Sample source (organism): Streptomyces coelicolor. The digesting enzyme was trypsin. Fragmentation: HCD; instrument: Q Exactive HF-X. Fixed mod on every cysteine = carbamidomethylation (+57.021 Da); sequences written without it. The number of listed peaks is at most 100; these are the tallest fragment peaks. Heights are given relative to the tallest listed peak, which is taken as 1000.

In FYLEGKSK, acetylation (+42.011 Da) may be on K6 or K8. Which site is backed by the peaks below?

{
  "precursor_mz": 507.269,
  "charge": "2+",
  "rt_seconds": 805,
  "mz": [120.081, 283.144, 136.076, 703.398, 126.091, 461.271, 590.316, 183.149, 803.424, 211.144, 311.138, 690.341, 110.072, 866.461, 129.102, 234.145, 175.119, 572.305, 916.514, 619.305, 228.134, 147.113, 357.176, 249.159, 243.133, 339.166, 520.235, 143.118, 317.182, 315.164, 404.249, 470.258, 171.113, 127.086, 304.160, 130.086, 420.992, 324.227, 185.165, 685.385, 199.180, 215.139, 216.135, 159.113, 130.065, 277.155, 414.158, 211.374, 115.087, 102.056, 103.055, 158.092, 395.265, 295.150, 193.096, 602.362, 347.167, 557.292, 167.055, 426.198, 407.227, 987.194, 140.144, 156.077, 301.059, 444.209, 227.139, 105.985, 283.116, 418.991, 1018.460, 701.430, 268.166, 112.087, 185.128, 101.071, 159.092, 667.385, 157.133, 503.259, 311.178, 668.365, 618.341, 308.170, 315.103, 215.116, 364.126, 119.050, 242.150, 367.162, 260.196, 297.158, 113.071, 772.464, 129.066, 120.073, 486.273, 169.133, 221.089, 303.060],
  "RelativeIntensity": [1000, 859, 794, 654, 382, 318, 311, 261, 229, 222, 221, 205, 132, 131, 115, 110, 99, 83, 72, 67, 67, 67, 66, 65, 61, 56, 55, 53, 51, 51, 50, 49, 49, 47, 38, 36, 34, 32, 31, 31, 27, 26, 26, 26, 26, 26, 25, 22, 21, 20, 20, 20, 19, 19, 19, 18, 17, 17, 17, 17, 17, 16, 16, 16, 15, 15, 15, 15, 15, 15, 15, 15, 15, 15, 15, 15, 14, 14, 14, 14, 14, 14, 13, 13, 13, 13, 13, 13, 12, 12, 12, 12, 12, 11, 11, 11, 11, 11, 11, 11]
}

Result: site K6, FYLEGK(+42.01)SK. The signal assigned to y1 at 147.113 and y2 at 234.145 is compatible with K6 and not with K8.

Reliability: 99%
Marked peaks: 120.08 imm(F), 283.14 a2, 136.08 imm(Y), 703.40 y6, 126.09 imm(K(ac)-NH3), 461.27 y4, 590.32 y5, 311.14 b2, 866.46 y7, 129.10 y1-H2O, 234.15 y2, 572.31 y5-H2O, 228.13 int GK(+42.01), 147.11 y1, 357.18 int EGK(+42.01), 249.16 int YL-CO, 243.13 int LE, 339.17 int EGK(+42.01)-H2O, 143.12 imm(K(ac)), 315.16 int GK(+42.01)S, 404.25 y3, 470.26 int LEGK(+42.01), 130.09 y1-NH3, 685.39 y6-H2O, 215.14 int LE-CO, 216.14 y2-H2O, 277.16 int YL, 102.06 imm(E), 444.21 int EGK(+42.01)S, 297.16 int GK(+42.01)S-H2O